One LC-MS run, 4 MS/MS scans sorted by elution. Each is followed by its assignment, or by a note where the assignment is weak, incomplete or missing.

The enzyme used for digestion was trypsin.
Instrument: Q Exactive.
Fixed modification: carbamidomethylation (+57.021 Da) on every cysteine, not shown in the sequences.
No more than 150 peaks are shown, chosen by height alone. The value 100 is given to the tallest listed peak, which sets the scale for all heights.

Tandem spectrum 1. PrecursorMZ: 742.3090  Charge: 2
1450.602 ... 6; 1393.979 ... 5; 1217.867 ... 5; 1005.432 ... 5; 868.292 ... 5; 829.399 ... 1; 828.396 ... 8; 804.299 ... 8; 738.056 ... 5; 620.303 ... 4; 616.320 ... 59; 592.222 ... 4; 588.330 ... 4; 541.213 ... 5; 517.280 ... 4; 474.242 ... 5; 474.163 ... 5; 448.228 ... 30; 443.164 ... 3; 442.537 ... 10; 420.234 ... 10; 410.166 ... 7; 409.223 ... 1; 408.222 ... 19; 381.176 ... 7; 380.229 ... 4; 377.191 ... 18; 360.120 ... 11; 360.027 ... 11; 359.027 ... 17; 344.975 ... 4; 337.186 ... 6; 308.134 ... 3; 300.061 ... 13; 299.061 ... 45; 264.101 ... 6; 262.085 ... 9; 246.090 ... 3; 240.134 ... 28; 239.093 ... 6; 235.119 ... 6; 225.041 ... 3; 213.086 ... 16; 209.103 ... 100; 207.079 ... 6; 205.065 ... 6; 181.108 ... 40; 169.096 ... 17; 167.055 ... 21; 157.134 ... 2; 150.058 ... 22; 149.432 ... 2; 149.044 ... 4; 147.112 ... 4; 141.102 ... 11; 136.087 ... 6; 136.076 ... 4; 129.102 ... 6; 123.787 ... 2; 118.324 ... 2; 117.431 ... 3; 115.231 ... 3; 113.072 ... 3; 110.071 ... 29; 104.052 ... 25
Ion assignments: 150.058 [y1], 207.079 [y2], 264.101 [y3], 868.292 [y9], 209.103 [b2], 377.191 [b4], 448.228 [b5], 616.320 [b7], 828.396 [b9], 246.090 [y3-18], 592.222 [y7-64], 804.299 [y9-64], 181.108 [a2], 420.234 [a5], 141.102 [int AP-28], 169.096 [int AP], 205.065 [int M[Oxidation]G], 213.086 [int PD], 240.134 [int APA], 262.085 [int M[Oxidation]GG], 337.186 [int PAAP], 360.120 [int PDM[Oxidation]], 381.176 [int PAPD], 408.222 [int PAAPA], 474.163 [int PDM[Oxidation]GG], 104.052 [immonium M], 110.071 [immonium H], 409.223 [int PAAPA+i], 829.399 [b9+i]
Match: HAPAAPAPDM[Oxidation]GGMGGM, low, 60%; alternatively HAPAAPAPDMGGM[Oxidation]GGM, very low, 35%
These differ only in where the modification sits.

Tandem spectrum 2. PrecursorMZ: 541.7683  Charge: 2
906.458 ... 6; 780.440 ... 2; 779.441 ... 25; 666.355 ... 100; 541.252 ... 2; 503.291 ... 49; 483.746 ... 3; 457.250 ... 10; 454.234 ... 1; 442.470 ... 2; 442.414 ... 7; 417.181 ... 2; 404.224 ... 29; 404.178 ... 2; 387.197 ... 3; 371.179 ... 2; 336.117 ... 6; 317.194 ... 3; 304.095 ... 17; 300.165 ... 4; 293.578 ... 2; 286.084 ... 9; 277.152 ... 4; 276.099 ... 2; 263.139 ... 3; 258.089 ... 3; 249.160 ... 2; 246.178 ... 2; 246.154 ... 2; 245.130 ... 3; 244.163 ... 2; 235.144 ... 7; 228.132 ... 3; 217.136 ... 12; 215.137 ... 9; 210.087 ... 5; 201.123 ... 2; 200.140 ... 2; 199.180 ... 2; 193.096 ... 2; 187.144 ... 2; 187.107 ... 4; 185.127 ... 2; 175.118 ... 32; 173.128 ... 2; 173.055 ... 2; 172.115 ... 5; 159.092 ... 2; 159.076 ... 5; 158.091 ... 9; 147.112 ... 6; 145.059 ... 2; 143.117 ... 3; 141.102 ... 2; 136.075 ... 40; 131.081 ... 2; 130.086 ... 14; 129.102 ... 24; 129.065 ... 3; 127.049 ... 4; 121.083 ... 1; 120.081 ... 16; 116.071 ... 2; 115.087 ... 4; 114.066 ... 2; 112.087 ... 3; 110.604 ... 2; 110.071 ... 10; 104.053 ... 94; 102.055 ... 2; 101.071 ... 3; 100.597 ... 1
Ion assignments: 175.118 [y1], 246.154 [y2], 317.194 [y3], 404.224 [y4], 503.291 [y5], 666.355 [y6], 779.441 [y7], 173.055 [b2], 304.095 [b3], 417.181 [b4], 158.091 [y1-17], 300.165 [y3-17], 387.197 [y4-17], 286.084 [b3-18], 145.059 [a2], 276.099 [a3], 131.081 [int SA-28], 159.076 [int SA], 187.107 [int VS], 217.136 [int ML-28], 235.144 [int YV-28], 245.130 [int ML], 249.160 [int LY-28], 263.139 [int YV], 277.152 [int LY], 104.053 [immonium M], 112.087 [immonium R-17], 136.075 [immonium Y], 780.440 [y7+i]
Match: GDMLYVSAAR, high, 99%

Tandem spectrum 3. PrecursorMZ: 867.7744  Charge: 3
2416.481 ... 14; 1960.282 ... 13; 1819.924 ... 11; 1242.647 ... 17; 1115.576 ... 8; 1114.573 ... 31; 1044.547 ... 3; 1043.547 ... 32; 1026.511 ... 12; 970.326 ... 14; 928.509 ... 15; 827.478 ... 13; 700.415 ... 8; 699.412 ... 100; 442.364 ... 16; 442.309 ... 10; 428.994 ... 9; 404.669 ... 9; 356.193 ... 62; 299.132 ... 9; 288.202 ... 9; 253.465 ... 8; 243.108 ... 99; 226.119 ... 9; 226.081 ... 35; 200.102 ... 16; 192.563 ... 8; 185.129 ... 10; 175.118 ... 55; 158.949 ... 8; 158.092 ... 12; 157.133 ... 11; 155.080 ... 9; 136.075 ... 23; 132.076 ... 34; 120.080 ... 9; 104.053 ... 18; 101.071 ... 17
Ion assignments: 175.118 [y1], 288.202 [y2], 699.412 [y6], 827.478 [y7], 928.509 [y8], 1043.547 [y9], 1114.573 [y10], 1242.647 [y11], 243.108 [b2], 356.193 [b3], 158.092 [y1-17], 226.081 [b2-17], 1026.511 [b10-18], 157.133 [int LA-28], 185.129 [int LA], 200.102 [int AQ], 226.119 [int QP], 101.071 [immonium Q], 104.053 [immonium M], 700.415 [y6+i], 1044.547 [y9+i], 1115.576 [y10+i]
Match: NQILMQSGTAMLAQAN[Deamidated]TQPQSVIR, fairly high, 90%

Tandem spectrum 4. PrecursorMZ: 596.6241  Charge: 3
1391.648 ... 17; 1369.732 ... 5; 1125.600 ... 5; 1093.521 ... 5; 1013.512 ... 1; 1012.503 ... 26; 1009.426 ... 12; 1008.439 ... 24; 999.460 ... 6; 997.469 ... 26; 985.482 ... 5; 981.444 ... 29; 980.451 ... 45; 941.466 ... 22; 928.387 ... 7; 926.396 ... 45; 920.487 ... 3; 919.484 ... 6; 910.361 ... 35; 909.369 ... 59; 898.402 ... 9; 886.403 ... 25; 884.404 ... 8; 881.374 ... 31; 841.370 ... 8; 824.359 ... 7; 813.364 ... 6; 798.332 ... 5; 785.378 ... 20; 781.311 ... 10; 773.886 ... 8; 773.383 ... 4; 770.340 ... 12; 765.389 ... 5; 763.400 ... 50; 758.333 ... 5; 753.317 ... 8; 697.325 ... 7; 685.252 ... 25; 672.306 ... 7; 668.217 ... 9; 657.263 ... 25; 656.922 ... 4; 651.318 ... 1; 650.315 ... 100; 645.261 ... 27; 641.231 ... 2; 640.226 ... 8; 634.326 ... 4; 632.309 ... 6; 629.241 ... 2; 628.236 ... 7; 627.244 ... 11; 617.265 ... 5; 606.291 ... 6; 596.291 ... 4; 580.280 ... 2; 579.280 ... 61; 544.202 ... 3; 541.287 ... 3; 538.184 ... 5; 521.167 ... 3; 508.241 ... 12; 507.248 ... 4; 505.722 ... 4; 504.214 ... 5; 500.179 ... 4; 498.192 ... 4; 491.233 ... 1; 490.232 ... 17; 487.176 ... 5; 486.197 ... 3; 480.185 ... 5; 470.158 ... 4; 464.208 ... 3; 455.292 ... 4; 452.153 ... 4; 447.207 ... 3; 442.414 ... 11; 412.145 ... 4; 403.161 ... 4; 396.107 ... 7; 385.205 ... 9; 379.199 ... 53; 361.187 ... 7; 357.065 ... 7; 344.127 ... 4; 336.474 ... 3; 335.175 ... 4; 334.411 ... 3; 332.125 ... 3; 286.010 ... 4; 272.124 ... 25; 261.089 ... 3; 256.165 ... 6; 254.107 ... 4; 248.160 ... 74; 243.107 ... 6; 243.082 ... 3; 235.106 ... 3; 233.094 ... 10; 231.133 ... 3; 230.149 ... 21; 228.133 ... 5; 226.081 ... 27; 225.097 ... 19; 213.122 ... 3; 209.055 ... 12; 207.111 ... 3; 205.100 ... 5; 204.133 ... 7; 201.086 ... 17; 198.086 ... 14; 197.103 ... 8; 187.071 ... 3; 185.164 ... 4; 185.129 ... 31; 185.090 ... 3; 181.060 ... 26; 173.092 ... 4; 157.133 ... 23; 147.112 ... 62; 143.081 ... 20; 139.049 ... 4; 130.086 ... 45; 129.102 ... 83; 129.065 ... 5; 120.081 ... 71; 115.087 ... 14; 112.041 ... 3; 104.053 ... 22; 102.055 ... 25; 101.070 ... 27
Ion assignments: 147.112 [y1], 248.160 [y2], 379.199 [y3], 508.241 [y4], 579.280 [y5], 650.315 [y6], 763.400 [y7], 919.484 [y9], 773.383 [y15^2], 243.107 [b2], 538.184 [b5], 685.252 [b6], 798.332 [b7], 926.396 [b9], 129.102 [y1-18], 130.086 [y1-17], 230.149 [y2-18], 231.133 [y2-17], 361.187 [y3-18], 490.232 [y4-18], 632.309 [y6-18], 225.097 [b2-18], 226.081 [b2-17], 781.311 [b7-17], 909.369 [b9-17], 1008.439 [b10-17], 1391.648 [b14-18], 101.070 [a1], 770.340 [a7], 898.402 [a9], 115.087 [int AA-28], 129.065 [int AG], 143.081 [int AA], 157.133 [int LA-28], 173.092 [int AE-28], 185.129 [int LA], 201.086 [int AE], 205.100 [int MT-28], 207.111 [int SF-28], 228.133 [int AGV], 233.094 [int MT], 235.106 [int SF], 256.165 [int LAA], 261.089 [int EM], 272.124 [int AAE], 332.125 [int AEM], 385.205 [int LAAE], 403.161 [int AAEM], 102.055 [immonium E], 104.053 [immonium M], 120.081 [immonium F], 491.233 [y4-18+i], 580.280 [y5+i], 651.318 [y6+i], 920.487 [y9+i]
Match: QNEGSFLAGVLAAEMTK with a sodium ion in place of a proton (+21.982 Da); the site is not settled, fairly high, 90%